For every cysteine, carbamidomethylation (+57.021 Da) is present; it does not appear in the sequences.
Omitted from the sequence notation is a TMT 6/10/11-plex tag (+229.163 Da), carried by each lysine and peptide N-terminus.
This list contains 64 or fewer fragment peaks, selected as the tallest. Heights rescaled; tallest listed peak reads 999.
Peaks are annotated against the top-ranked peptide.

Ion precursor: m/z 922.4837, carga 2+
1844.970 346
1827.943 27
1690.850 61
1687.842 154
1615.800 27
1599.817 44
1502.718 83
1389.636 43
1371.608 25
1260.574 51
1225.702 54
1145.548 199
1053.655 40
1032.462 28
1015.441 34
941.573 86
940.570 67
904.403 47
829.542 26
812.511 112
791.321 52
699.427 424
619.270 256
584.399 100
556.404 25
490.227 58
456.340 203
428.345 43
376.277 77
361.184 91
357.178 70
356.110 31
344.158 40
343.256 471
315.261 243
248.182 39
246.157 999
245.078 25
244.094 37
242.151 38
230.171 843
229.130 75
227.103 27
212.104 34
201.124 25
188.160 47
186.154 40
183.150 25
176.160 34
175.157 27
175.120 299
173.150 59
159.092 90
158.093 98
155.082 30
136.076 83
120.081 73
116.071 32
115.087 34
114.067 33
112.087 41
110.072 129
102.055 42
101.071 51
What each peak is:
y1: 175.120
y2: 246.157
y3: 361.184
y4: 490.227
y5: 619.270
y7: 791.321
y8: 904.403
y9: 1032.462
y10: 1145.548
y11: 1260.574
b1: 343.256
b2: 456.340
b3: 584.399
b4: 699.427
b5: 812.511
b6: 940.570
b7: 1053.655
b9: 1225.702
y1-NH3: 158.093
y2-NH3: 229.130
y3-NH3: 344.158
y9-NH3: 1015.441
y12-NH3: 1371.608
a1: 315.261
a2: 428.345
a3: 556.404
int. LQ: 242.151
int. QD: 244.094
int. DE: 245.078
int. LQD: 357.178
immonium Q: 101.071
immonium E: 102.055
immonium R-NH3: 112.087
cleaved tag: 230.171
Best candidate: LLQDLQLGDEEDAR (prob. 99%)
Modifications: only the fixed ones
Calculated mass: 1842.9526 Da
Precursor mass error: +0.1 ppm
Explained intensity: 74%
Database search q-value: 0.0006
Protein's organism: Homo sapiens

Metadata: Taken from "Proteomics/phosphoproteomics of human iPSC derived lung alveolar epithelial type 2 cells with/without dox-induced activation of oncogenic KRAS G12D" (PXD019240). Source organism: Homo sapiens. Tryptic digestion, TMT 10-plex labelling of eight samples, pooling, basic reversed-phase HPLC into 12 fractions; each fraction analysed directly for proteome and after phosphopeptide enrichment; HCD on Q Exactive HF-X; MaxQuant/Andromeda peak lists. Recorded for this sample: strain: iPSC line with NKX2-1 GFP and SFTPC tdTomato reporters; material: iPSC-derived alveolar epithelial type 2 cells; genotype: doxycycline-inducible KRAS G12D in AAVS1; extract: whole proteome; tmt mix: doxycycline vs vehicle. The peptides result from digestion with trypsin. Run on Q Exactive HF-X. The software merged each recognised isotope cluster into one peak at charge 1.